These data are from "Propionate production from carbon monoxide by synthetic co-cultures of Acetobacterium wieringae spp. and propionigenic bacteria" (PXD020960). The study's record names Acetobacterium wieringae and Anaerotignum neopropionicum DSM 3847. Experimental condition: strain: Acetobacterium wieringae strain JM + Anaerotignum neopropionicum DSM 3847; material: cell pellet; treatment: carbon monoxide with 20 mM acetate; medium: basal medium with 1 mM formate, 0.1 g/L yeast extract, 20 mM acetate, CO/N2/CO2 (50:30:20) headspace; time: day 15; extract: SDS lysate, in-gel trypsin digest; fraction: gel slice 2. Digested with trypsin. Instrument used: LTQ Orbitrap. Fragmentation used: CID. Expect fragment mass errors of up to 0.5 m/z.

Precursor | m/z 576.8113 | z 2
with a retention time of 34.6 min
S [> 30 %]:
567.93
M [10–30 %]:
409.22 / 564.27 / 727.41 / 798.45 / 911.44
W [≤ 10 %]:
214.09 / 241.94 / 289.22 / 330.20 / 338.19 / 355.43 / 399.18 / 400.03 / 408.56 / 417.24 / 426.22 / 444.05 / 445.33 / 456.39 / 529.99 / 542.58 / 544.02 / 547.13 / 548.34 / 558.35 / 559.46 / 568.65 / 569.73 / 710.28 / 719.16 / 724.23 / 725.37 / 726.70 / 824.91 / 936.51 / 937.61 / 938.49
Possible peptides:
- QLLAYFQNR	0.99
Modified residues: none
Molecular formula: C53H81N15O14
Calculated mass: 1151.6087 Da
Backbone bonds with an ion: 6 of 8
Protein match: R-phenyllactate dehydratase subunit alpha (fldB, A0A136WE19)
Position in protein: 11-19
Measured neutral mass: 1151.608 Da
Order not shown by the fragments: Q1-L2, N8-R9
Ion assignments:
214.09  a2
289.22  y2
338.19  b3-NH3
409.22  b4-NH3
417.24  y3
426.22  b4
564.27  y4
567.93  precursor-H2O++
727.41  y5
798.45  y6
911.44  y7